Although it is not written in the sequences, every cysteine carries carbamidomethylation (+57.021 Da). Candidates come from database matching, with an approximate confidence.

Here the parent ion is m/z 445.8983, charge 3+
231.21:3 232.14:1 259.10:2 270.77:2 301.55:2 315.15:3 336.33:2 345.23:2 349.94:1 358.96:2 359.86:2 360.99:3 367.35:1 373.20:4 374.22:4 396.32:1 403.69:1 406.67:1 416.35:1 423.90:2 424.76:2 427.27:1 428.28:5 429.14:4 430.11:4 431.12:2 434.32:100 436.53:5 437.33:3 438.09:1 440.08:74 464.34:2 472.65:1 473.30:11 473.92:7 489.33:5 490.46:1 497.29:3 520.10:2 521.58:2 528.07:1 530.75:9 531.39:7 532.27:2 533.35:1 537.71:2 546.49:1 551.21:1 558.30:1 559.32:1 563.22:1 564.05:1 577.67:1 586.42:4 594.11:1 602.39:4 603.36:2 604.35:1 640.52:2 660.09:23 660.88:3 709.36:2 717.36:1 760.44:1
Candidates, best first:
  QFDGKGTLDNIK: secure, 99%
PTMs: none
Formula: C58H94N16O20
Mass error: -7.4 ppm
Cleavages seen: 3 of 11
Protein: Uncharacterized protein (CHLRE_09g396213v5, A8J0E4)
Residues: 178-189
Species: Chlamydomonas reinhardtii
Measured neutral mass: 1334.673 Da
Residues the ladder does not order: Q1-F2, D3-T7, D9-K12
Ion assignments:
ion	m/z
y4	489.33
y5	602.39
y10 2+	530.75
b3-H2O	373.20
prec-H2O 3+	440.08
y4 M+1	490.46

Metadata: This one is from Chlamydomonas reinhardtii. The digesting enzyme was trypsin. Fragment masses are of low resolution, good to about 0.5 m/z.